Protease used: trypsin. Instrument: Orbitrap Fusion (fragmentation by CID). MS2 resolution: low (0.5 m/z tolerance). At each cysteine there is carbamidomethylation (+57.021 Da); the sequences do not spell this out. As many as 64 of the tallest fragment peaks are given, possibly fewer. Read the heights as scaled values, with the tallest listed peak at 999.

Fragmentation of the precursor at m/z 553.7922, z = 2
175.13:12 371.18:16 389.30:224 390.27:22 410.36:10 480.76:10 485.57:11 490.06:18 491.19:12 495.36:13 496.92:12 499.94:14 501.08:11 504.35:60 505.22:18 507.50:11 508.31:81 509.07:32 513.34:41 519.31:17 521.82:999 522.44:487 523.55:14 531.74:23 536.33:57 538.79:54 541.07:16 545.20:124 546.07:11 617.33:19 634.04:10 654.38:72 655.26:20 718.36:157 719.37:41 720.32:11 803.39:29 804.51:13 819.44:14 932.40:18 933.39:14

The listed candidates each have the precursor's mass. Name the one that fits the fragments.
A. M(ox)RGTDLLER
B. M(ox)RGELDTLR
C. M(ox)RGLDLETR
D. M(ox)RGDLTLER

B, i.e. M(ox)RGELDTLR. The matched b and y ions number 4 for A, 11 for B, 4 for C and 4 for D.

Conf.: almost certain
Ion assignments: y3 (389.30), y3 iso1 (390.27), y4 (504.35), y4 iso1 (505.22), b6 (718.36), b6 iso1 (719.37), y7 (803.39), y7 iso1 (804.51)